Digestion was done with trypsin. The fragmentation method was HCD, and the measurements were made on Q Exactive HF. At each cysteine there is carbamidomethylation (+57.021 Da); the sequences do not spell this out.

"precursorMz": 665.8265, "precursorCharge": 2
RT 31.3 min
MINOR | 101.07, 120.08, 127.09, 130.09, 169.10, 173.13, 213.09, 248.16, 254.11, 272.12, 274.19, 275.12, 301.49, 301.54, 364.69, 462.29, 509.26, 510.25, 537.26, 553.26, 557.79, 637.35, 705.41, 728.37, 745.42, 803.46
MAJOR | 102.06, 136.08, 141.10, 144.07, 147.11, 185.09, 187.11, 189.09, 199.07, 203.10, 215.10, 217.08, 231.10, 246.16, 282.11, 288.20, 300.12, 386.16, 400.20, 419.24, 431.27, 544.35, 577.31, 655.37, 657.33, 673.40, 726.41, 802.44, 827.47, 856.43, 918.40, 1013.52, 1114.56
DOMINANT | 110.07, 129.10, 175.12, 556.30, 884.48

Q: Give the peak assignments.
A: {"102.06": "imm E", "110.07": "imm H", "175.12": "y(1)", "185.09": "internal-TT-18", "189.09": "a(2)", "199.07": "b(2)-18", "203.10": "internal-TT", "213.09": "internal-TE-18", "217.08": "b(2)", "231.10": "internal-TE", "288.20": "y(2)", "300.12": "b(3)-18", "419.24": "y(3)", "556.30": "y(4)", "557.79": "y(10)^2", "655.37": "y(5)", "726.41": "y(6)", "827.47": "y(7)", "884.48": "y(8)", "1013.52": "y(9)", "1114.56": "y(10)"}

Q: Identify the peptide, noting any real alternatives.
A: DTTEGTAVHMLR
Match probability: 0.99

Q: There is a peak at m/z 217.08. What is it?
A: The peak at m/z 217.08 comes from b(2), that is, the first 2 residues (DT), charge 1+.

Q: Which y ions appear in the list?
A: y1, y2, y3, y4, y5, y6, y7, y8, y9 and y10.

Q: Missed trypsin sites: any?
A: Missed sites: 0.